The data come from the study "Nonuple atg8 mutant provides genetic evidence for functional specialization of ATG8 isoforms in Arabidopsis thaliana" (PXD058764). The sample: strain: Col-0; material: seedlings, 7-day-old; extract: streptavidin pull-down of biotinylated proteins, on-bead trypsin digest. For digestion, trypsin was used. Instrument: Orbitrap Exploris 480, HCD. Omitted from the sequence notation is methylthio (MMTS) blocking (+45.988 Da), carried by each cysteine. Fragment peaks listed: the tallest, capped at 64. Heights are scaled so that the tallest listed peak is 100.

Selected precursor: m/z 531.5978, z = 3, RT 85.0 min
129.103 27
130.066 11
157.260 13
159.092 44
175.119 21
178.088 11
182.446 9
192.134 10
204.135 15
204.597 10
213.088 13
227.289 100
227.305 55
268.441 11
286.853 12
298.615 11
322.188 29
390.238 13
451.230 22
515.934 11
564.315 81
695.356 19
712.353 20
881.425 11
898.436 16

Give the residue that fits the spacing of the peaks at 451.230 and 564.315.
A residue mass of 113.084, that of leucine or isoleucine (L/I), matches the observed gap of 113.085.

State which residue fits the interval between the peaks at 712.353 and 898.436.
The spacing of 186.083 matches tryptophan (W), whose residue mass is 186.079.

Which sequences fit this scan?
LKEEPDWMLEFR
Estimated confidence: firm

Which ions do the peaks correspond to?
[(159.092, "W immonium"), (175.119, "y1"), (213.088, "internal PD"), (322.188, "y2"), (451.230, "y3"), (564.315, "y4"), (695.356, "y5"), (712.353, "b6"), (898.436, "b7")]

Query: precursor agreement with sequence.
Computed m/z 531.5974, giving +0.7 ppm error.

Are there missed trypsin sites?
No cut occurred after K2, so the count is 1.

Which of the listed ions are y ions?
y1, y2, y3, y4 and y5.